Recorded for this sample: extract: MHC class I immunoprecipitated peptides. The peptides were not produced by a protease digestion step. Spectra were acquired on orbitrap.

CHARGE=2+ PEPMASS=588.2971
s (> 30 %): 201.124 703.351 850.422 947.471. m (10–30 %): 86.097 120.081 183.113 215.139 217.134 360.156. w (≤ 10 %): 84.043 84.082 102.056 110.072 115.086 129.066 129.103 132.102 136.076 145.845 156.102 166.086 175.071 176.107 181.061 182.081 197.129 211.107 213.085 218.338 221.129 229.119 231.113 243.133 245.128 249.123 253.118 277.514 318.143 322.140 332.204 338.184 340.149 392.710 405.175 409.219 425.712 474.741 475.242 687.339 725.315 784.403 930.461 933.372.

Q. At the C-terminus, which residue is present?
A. Tyrosine (Y)

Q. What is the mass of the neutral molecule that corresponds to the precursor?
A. The expression (m/z − 1.00728) × 2 evaluates to 1174.580 Da.

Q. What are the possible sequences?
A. EVPFDLHRY (0.99)

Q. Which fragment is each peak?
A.
y1 +Y 182.081
y2 +R 338.184
y3 +H 475.242
y5 +DL 703.351
y6 +F 850.422
y6^2+ 425.712
y7 +P 947.471
b2 +EV 229.119
b2-18 211.107
a1 102.056
a2 201.124
int. VP 197.129
int. PF-28 217.134
int. PF 245.128
int. PFD 360.156
imm E-18 84.043
imm L/I 86.097
imm H 110.072
imm F 120.081
imm Y 136.076